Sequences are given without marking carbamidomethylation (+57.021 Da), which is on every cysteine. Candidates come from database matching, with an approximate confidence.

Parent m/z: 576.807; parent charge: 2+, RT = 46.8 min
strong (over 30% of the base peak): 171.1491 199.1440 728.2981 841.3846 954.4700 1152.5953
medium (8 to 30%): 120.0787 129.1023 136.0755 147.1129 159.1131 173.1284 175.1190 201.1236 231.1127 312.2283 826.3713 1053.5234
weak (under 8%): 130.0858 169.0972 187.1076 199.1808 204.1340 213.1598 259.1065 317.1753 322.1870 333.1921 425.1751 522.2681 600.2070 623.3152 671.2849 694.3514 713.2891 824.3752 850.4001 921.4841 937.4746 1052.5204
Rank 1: VVLLGEGCVGK, carrying a sodium ion in place of a proton (+21.982 Da) at an undetermined site (highly likely)
Observed mass: 1151.599 Da
Annotated peaks: y9 at 954.4700, y7 at 728.2981, y8 at 841.3846, b2 at 199.1440, a2 at 171.1491, b3 at 312.2283, y1-H2O at 129.1023, y1 at 147.1129, y2 at 204.1340, y2-NH3 at 187.1076, y1-NH3 at 130.0858, y6 at 671.2849, VL internal at 213.1598

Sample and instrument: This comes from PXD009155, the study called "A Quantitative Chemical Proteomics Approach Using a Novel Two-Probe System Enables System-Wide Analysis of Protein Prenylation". Species listed for the study: Homo sapiens and Mus musculus. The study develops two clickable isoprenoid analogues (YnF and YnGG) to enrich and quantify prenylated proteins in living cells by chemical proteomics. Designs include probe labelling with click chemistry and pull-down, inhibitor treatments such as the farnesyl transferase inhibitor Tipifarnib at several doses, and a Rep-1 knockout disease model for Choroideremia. The protein sample was treated with trypsin for digestion. Spectra were acquired on Q Exactive.